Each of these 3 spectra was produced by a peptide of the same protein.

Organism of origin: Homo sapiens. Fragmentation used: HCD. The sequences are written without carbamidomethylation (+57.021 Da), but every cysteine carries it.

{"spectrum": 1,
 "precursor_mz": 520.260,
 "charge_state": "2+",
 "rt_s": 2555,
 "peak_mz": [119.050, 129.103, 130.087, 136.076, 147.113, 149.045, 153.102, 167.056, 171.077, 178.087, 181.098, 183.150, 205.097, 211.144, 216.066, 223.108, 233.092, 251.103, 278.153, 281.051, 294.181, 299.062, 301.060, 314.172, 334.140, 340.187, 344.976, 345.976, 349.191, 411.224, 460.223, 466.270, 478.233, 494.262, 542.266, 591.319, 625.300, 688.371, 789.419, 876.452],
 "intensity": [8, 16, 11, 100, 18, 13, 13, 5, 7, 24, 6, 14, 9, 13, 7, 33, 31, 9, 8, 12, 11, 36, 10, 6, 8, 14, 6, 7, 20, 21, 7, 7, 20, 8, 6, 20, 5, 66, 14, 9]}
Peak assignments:
129.103	y1-H2O
130.087	y1-NH3
136.076	imm Y
147.113	y1
183.150	int(PL-CO)
211.144	int(PL)
223.108	a2
233.092	b2-H2O
251.103	b2
278.153	y2
314.172	int(LEA)
334.140	b3-H2O
340.187	int(PLE)
349.191	y3
411.224	int(PLEA)
460.223	y4-H2O
478.233	y4
542.266	int(PLEAM)
591.319	y5
688.371	y6
789.419	y7
876.452	y8
Candidate peptides:
1) YSTPLEAMK | near certain, 99%

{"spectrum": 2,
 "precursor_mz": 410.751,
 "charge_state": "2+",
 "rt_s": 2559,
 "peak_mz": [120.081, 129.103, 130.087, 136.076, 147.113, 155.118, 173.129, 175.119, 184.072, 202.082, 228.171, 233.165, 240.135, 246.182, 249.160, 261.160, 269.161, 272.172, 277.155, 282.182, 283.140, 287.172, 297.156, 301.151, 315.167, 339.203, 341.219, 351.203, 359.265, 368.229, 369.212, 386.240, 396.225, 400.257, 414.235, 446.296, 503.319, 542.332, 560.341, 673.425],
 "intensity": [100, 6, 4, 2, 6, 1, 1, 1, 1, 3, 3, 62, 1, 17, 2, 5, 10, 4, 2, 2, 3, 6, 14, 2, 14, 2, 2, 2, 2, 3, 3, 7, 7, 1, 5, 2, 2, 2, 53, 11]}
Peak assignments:
120.081	imm F
129.103	y1-H2O
130.087	y1-NH3
147.113	y1
184.072	int(GGS-H2O)
202.082	int(GGS)
228.171	y2-H2O
233.165	a2
246.182	y2
261.160	b2
315.167	int(LGGS)
359.265	y3
446.296	y4
503.319	y5
542.332	y6-H2O
560.341	y6
673.425	y7
Candidate peptides:
1) FLGGSIVK | near certain, 99%

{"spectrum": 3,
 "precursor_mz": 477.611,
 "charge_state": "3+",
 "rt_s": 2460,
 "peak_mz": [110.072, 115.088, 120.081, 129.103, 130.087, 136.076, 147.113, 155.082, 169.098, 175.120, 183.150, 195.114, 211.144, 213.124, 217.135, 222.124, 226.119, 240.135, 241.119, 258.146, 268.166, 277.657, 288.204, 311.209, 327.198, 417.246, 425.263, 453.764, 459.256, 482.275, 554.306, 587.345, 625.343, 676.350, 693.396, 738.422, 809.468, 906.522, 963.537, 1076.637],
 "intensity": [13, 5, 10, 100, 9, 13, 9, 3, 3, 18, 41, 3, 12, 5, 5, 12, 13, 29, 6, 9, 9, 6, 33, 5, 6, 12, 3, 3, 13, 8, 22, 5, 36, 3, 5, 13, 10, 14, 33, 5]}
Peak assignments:
110.072	imm H
155.082	int(GP)
169.098	b3-H2O^2
175.120	y1
183.150	int(PL-CO)
211.144	int(PL)
226.119	int(GPA)
240.135	b2-H2O
241.119	b2-NH3
258.146	b2
268.166	int(PLG)
277.657	y4^2
288.204	y2
417.246	y3
453.764	y8^2
482.275	y9^2
554.306	y4
587.345	y11^2
625.343	y5
693.396	b7
738.422	y6
809.468	y7
906.522	y8
963.537	y9
1076.637	y10
Candidate peptides:
1) KEPLGPALAHELR | near certain, 99%

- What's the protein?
  Methanethiol oxidase (SELENBP1, Q13228).

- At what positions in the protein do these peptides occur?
  YSTPLEAMK (12-20), FLGGSIVK (350-357), KEPLGPALAHELR (448-460).

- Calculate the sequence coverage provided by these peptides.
  Coverage by residue: 30 of 472 (6%).